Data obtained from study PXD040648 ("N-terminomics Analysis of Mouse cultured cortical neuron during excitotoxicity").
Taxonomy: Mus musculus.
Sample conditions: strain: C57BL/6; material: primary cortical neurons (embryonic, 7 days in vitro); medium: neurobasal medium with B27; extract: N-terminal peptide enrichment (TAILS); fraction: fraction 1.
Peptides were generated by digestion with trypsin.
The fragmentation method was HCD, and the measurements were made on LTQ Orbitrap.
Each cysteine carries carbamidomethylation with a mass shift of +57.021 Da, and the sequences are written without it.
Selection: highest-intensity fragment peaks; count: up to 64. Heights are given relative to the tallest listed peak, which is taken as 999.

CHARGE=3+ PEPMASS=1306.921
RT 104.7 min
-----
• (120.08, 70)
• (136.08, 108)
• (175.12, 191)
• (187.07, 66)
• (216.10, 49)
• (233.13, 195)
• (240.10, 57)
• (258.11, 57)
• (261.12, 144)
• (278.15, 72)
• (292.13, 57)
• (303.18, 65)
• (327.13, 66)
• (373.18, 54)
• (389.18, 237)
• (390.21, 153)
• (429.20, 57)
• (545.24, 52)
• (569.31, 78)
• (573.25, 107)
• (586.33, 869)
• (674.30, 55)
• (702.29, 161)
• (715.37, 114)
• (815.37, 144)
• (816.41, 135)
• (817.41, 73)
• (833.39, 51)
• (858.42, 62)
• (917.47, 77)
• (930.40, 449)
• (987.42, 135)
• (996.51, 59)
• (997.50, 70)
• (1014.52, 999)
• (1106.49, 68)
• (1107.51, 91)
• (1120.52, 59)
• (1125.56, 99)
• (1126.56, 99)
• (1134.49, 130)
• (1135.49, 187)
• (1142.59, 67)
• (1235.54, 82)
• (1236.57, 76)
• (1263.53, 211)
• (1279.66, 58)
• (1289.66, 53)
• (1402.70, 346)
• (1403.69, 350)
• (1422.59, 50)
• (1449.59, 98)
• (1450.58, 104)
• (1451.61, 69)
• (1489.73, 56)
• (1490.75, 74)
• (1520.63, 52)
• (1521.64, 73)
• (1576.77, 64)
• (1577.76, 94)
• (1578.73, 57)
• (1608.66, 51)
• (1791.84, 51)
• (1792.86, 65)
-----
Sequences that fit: {"[+43.0058]-MRGGEELDGFEGEASSTSMISGASSPYQPTTEPVSQR": "doubtful"}
Ion assignments: 1014.52 is y_9, 586.33 is y_5, 1403.69 is y_12 iso1, 1402.70 is y_12, 389.18 is int PYQ, 233.13 is int PY-CO, 175.12 is y_1, 1135.49 is b_10, 390.21 is y_3, 261.12 is int PY, 816.41 is y_7, 715.37 is y_6, 136.08 is Y immonium, 1450.58 is b_13, 1126.56 is y_10-NH3 iso1, 1125.56 is y_10-NH3, 569.31 is y_5-NH3, 917.47 is y_8, 1490.75 is y_13 iso1, 1521.64 is b_14, 997.50 is y_9-NH3, 120.08 is F immonium, 1142.59 is y_10, 187.07 is int GE, 303.18 is y_2, 1792.86 is y_17 iso1, 1576.77 is y_14, 996.51 is y_9-H2O, 292.13 is int YQ, 258.11 is int GEA, 240.10 is int GEA-H2O, 429.20 is int GEEL, 1489.73 is y_13, 373.18 is y_3-NH3, 1791.84 is y_17, 1608.66 is b_15, 1422.59 is a_13, 216.10 is int SQ